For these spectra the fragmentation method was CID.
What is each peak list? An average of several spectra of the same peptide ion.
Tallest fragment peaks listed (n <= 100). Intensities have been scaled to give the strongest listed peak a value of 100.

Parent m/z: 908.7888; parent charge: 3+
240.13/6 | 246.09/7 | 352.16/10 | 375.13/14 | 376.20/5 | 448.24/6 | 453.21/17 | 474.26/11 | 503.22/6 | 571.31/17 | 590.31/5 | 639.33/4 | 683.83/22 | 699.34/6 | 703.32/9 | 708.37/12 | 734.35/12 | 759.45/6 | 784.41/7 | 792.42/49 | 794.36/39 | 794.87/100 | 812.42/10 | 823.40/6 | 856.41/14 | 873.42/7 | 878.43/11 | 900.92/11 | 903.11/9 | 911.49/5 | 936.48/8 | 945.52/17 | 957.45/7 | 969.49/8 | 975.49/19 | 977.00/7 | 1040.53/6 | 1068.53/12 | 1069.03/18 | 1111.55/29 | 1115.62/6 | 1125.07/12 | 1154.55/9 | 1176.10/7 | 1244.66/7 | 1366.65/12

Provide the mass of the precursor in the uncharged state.
(m/z − 1.00728) × 3 = 2723.345 Da.

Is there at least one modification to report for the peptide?
None.

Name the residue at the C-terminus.
Arginine (R)

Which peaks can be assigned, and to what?
474.26 y4, 571.31 y5, 708.37 y6, 823.40 y7, 936.48 y8, 1154.55 y10, 1111.55 y20++, 246.09 b2, 375.13 b3, 503.22 b4, 699.34 b6, 812.42 b7, 911.49 b8, 590.31 b11-H2O++

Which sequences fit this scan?
NMEKPVIVATNMLESMIDHPTPTR (very high, 99%)

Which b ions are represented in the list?
b2, b3, b4, b6, b7 and b8.

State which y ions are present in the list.
y4, y5, y6, y7, y8, y10 and y20.

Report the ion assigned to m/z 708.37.
m/z 708.37: y6, the last 6 residues (HPTPTR), charge 1+.